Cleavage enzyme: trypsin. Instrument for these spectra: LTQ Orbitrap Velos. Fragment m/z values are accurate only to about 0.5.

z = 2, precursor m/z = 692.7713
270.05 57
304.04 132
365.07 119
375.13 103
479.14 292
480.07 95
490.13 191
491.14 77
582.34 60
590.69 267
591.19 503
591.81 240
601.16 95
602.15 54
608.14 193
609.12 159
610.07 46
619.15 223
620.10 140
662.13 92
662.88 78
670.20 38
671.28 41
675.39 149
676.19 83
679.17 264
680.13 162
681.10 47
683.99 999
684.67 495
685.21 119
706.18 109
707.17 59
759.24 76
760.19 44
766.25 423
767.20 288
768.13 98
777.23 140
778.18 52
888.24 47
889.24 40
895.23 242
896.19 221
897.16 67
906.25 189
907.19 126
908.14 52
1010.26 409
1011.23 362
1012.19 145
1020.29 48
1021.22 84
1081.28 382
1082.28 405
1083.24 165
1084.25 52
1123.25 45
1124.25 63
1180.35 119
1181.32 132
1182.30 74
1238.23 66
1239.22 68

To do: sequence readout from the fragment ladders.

A neutral mass of 1383.528 Da follows from the precursor at m/z 692.7713 with charge 2+.

Stepping through the y ions from the C-terminus, beginning from water plus a proton (19.018):
y 365.07: +346.05 = unidentified residues
y 479.14: +114.07 = N
y 608.14: +129.00 = E
y 679.17: +71.03 = A
y 766.25: +87.08 = S
y 895.23: +128.98 = E
y 1010.26: +115.03 = D
y 1081.28: +71.02 = A
y 1180.35: +99.07 = V
Between the last y ion and the whole peptide (MH+): 204.19 = possibly C + T, or F + G, or G + M(+15.99) (order not shown)

b ladder (N-terminus first), start = proton (1.007):
b 304.04: +303.03 = possibly F + R, or M(+15.99) + R (order not shown)
b 375.13: +71.09 = A
b 490.13: +115.00 = D
b 619.15: +129.02 = E
b 706.18: +87.03 = S
b 777.23: +71.05 = A
b 906.25: +129.02 = E
b 1020.29: +114.04 = N
b 1123.25: +102.96 = C
b 1238.23: +114.98 = D
Spacing between the final b ion and MH+ minus water: 128.29 = K/Q

Sequence with mass gaps: <204.19>VADESAENCD(K/Q).

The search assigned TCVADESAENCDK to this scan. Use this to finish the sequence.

204.19 Da is TC, whose residues add up to 204.057.
Calculated mass 1383.528 Da; observed 1383.528 Da.

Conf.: 0.99
Peak identities: y3 +CDK = 365.07 | y4 +N = 479.14 | y5 +E = 608.14 | y6 +A = 679.17 | y7 +S = 766.25 | y8 +E = 895.23 | y9 +D = 1010.26 | y10 +A = 1081.28 | y11 +V = 1180.35 | y11++ = 590.69 | b3 +TCV = 304.04 | b4 +A = 375.13 | b5 +D = 490.13 | b6 +E = 619.15 | b7 +S = 706.18 | b8 +A = 777.23 | b9 +E = 906.25 | b10 +N = 1020.29 | b11 +C = 1123.25 | b12 +D = 1238.23 | y6-NH3 = 662.13 | b6-H2O = 601.16 | b8-H2O = 759.24 | b9-H2O = 888.24 | precursor-H2O++ = 683.99 | precursor-NH3++ = 684.67 | y4 isotope = 480.07 | b5 isotope = 491.14 | b7 isotope = 707.17 | b8-H2O isotope = 760.19 | b8 isotope = 778.18 | b9 isotope = 907.19